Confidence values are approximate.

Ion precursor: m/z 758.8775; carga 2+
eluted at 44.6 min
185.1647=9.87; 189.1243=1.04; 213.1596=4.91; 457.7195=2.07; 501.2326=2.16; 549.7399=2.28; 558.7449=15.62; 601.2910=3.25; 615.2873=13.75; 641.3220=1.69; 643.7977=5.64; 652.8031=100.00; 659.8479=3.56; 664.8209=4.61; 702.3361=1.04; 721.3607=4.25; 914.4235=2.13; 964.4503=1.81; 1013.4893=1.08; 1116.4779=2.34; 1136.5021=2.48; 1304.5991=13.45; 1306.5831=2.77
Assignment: LVPAGDHWHLSDLG, 99%
Monoisotopic mass: 1515.7470 Da; Protein match: C-Jun-amino-terminal kinase-interacting protein 3 (MAPK8IP3, Q9UPT6); Residues: 226-239; Organism: Homo sapiens; Precursor neutral mass: 1515.740 Da
Ion assignments:
185.16	a2
189.12	y2
213.16	b2
641.32	y6
643.80	y12-H2O 2+
652.80	y12 2+
664.82	b12 2+
702.34	y13 2+
721.36	b13 2+
964.45	y8
1013.49	b9
1136.50	y10
1304.60	y12

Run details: Taxon: Homo sapiens. Fragmentation: HCD.